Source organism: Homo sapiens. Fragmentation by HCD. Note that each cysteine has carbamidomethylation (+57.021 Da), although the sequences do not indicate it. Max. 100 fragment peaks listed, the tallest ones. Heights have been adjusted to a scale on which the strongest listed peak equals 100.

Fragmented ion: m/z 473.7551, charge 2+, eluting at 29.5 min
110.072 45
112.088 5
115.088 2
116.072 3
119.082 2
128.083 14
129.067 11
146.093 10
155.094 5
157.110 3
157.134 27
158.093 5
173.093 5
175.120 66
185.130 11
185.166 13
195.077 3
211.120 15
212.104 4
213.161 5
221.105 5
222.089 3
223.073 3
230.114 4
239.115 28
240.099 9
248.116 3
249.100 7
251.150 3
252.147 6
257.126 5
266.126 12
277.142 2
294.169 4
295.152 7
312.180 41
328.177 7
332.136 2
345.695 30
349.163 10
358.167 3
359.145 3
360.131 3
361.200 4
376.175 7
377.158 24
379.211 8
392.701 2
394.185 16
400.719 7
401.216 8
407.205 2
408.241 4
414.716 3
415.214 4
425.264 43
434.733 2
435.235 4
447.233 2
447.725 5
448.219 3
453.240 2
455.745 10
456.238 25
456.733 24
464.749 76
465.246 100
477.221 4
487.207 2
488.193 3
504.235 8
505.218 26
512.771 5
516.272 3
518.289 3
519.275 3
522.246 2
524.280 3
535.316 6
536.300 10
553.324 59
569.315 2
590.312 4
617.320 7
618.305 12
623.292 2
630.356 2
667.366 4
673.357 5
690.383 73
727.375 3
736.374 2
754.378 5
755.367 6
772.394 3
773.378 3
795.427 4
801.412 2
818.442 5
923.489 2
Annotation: 175.120: y1 +R | 312.180: y2 +H | 425.264: y3 +I | 553.324: y4 +Q | 690.383: y5 +H | 345.695: y5(2+) | 818.442: y6 +Q | 257.126: b2 +QQ | 394.185: b3 +H | 522.246: b4 +Q | 772.394: b6 +IH | 157.110: y1-18 | 158.093: y1-17 | 294.169: y2-18 | 295.152: y2-17 | 408.241: y3-17 | 535.316: y4-18 | 536.300: y4-17 | 673.357: y5-17 | 801.412: y6-17 | 401.216: y6-17(2+) | 239.115: b2-18 | 240.099: b2-17 | 376.175: b3-18 | 377.158: b3-17 | 504.235: b4-18 | 505.218: b4-17 | 617.320: b5-18 | 618.305: b5-17 | 754.378: b6-18 | 755.367: b6-17 | 464.749: precursor-18(2+) | 465.246: precursor-17(2+) | 251.150: internal-IH | 266.126: internal-QH | 379.211: internal-HQI | 516.272: internal-HQIH | 110.072: imm. H | 112.088: imm. R-17
Candidates:
#1 QQHQIHR	99%
Mods: none | Monoisotopic mass: 945.4893 Da | Mass error: +6.7 ppm | Explained intensity: 70% | Source protein: Nuclear receptor coactivator 5 (NCOA5, Q9HCD5) | Organism: Homo sapiens | Precursor neutral mass: 945.496 Da | Order taken from the database: none